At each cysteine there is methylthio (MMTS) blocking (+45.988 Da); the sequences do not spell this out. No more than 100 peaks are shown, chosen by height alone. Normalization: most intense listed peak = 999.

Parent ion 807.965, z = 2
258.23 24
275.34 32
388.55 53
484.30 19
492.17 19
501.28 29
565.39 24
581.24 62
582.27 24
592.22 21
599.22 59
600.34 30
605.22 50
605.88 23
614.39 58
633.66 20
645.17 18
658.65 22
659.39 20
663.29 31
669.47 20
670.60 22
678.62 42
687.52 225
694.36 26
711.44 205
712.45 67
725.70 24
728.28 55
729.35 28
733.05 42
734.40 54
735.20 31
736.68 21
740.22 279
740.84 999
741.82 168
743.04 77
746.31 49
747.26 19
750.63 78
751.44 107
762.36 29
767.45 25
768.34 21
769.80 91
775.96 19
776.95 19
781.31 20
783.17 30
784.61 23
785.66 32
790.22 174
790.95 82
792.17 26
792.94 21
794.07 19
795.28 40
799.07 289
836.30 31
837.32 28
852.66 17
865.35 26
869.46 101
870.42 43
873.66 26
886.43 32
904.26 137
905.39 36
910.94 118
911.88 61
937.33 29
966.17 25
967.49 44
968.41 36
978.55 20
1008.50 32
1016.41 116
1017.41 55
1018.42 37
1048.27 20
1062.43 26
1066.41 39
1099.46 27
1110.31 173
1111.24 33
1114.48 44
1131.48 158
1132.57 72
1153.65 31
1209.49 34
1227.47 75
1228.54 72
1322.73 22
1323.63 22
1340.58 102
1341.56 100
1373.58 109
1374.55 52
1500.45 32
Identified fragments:
  711.44 y6
  869.46 y8 +GT
  1016.41 y9 +F
  1131.48 y10 +D
  1373.58 y13 +GGK
  687.52 y13++
  751.44 y14++ +Q
  599.22 b6
  746.31 b7 +F
  904.26 b9 +GT
  1227.47 b12 +PLL
  1340.58 b13 +I
  694.36 y6-NH3
  581.24 b6-H2O
  728.28 b7-H2O
  1209.49 b12-H2O
  1323.63 b13-NH3
  799.07 parent-H2O++
  600.34 b6 13C
  712.45 y6 13C
  729.35 b7-H2O 13C
  747.26 b7 13C
  870.42 y8 13C
  905.39 b9 13C
  1017.41 y9 13C
  1132.57 y10 13C
  1228.54 b12 13C
  1341.56 b13 13C
  1374.55 y13 13C
Best candidate: LQGGKDFGTPLLIQK
Est. probability: 99%
Calculated mass: 1613.9141 Da; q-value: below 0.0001; Protein match: PDZ and LIM domain protein Zasp (BEMITA_LOCUS6329, A0A9P0CF36); Location: 21-35; Precursor neutral mass: 1613.915 Da

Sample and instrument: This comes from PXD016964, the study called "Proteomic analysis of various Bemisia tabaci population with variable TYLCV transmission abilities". Origin (species): Bemisia tabaci. Recorded for this sample: material: whole adult insects; medium: cotton seedlings. enzyme=trypsin. Measured on LTQ Orbitrap Velos. Fragments were measured at unit resolution, so match them within 0.5 m/z.